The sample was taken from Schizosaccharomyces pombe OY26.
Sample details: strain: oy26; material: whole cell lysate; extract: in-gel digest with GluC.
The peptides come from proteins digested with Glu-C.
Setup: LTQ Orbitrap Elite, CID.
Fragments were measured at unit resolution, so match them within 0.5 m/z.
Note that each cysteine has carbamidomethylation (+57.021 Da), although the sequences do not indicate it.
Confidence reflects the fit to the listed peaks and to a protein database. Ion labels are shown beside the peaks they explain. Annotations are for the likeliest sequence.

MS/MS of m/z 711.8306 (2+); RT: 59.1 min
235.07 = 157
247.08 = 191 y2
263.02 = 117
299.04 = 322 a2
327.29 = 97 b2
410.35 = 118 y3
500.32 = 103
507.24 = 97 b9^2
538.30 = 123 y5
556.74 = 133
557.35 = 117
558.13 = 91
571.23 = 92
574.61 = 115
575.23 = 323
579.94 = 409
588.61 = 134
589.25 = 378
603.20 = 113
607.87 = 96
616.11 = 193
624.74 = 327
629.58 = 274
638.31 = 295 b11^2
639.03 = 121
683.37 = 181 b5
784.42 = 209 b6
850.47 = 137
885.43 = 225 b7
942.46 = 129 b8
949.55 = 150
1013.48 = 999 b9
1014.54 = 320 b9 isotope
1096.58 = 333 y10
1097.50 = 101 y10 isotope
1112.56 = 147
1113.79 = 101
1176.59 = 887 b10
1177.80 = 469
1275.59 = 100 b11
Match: YYAERTTGAYVE
Probability correct: 99%
Elemental formula: C64H91N15O22; Monoisotopic mass: 1421.6463 Da; Precursor error: +0.2 ppm; Share of listed intensity explained: 52%; Cleavages seen: 8 of 11; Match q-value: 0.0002; Source protein: Putative alpha,alpha-trehalose-phosphate synthase [UDP-forming] 106 kDa subunit (SPAC2E11.16c, O14081); Protein positions: 796-807; Organism: Schizosaccharomyces pombe; Observed mass: 1421.647 Da